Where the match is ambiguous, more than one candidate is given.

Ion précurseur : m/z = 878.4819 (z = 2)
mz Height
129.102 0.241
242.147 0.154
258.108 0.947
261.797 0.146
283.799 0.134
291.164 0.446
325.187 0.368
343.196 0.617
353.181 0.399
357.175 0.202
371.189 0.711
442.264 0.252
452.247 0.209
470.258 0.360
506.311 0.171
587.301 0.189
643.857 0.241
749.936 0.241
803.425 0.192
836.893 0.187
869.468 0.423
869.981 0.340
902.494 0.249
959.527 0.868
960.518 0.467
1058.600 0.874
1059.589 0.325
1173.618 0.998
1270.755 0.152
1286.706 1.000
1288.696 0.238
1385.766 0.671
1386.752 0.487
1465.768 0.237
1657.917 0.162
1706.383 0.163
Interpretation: EGAIVIDVGVNRLESGK - very strong
Molecular formula: C75H130N22O26 | Explained intensity: 74% | Bond coverage: 9 of 16 | Source protein: Bifunctional protein FolD (folD, A0ABN3ZBN6) | Organism: Bacillus atrophaeus | Precursor neutral mass: 1754.949 Da
Peaks accounted for: 291.164 -> y3 | 803.425 -> y7 | 902.494 -> y8 | 959.527 -> y9 | 1058.600 -> y10 | 1173.618 -> y11 | 1286.706 -> y12 | 643.857 -> y12^2 | 1385.766 -> y13 | 749.936 -> y14^2 | 258.108 -> b3 | 371.189 -> b4 | 470.258 -> b5 | 129.102 -> y1-H2O | 353.181 -> b4-H2O | 452.247 -> b5-H2O | 343.196 -> a4 | 442.264 -> a5 | 869.468 -> p-H2O^2 | 869.981 -> p-NH3^2 | 242.147 -> GAI internal

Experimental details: Material from Bacillus atrophaeus ATCC 9372 was analysed. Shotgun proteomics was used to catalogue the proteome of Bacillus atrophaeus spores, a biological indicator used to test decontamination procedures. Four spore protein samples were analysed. Conditions of this sample: strain: ATCC 9372; material: spores; extract: SDS-PAGE single band, trypsin digest. Enzyme used for proteolysis: trypsin. MS used: Q Exactive HF.